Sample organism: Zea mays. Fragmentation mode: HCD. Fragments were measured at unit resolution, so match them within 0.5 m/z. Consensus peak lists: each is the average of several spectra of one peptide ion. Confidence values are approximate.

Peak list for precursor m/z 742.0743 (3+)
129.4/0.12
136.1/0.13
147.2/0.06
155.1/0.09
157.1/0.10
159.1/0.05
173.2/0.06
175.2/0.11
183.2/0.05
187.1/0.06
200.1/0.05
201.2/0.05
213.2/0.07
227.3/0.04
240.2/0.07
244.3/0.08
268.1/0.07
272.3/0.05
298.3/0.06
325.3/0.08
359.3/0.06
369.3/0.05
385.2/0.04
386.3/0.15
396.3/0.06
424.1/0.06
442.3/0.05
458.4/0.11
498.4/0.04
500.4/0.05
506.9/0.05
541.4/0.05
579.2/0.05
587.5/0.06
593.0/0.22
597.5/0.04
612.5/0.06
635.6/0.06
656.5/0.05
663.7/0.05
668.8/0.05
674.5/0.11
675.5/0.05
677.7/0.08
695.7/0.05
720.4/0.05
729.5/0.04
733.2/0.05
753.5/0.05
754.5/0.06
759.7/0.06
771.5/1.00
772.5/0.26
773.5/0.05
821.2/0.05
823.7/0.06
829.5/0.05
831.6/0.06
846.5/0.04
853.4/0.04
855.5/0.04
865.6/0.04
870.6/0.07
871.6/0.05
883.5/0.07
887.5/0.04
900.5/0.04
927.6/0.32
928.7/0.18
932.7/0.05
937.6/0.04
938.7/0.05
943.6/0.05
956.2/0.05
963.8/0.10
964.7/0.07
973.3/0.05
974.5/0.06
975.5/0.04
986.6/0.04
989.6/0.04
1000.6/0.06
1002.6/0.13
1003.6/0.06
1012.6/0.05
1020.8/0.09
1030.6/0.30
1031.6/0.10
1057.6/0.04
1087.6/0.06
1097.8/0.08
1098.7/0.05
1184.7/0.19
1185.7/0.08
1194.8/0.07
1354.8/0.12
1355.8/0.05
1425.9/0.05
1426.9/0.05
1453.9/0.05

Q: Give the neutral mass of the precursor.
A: Subtract 1.00728 from the m/z and multiply the result by 3: 2223.201 Da.

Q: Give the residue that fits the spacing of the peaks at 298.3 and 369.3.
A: Measured gap 71.0 versus residue mass 71.0: a match to alanine (A).

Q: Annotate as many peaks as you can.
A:
| m/z | ion |
|---|---|
| 175.2 | y1 |
| 458.4 | y4 |
| 587.5 | y5 |
| 674.5 | y6 |
| 771.5 | y7 |
| 386.3 | y7^2 |
| 870.6 | y8 |
| 927.6 | y9 |
| 1097.8 | y11 |
| 1194.8 | y12 |
| 1020.8 | y20^2 |
| 298.3 | b3 |
| 369.3 | b4 |
| 612.5 | b6 |
| 883.5 | b9 |
| 1030.6 | b10 |
| 1184.7 | b12 |
| 593.0 | b12^2 |
| 1354.8 | b14 |
| 677.7 | b14^2 |
| 1453.9 | b15 |
| 656.5 | y6-H2O |
| 753.5 | y7-H2O |
| 754.5 | y7-NH3 |
| 1012.6 | b10-H2O |
| 1002.6 | a10 |
| 157.1 | a2 or y1-H2O |
| 675.5 | y6 iso1 |
| 772.5 | y7 iso1 |
| 871.6 | y8 iso1 |
| 1031.6 | b10 iso1 |
| 1098.7 | y11 iso1 |
| 1185.7 | b12 iso1 |
| 1355.8 | b14 iso1 |

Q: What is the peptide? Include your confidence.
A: SPLASRPSSFPGIGVPSEALVR, probability 99%

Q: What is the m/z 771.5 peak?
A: m/z 771.5, ion y7, the last 7 residues (PSEALVR), charge 1+.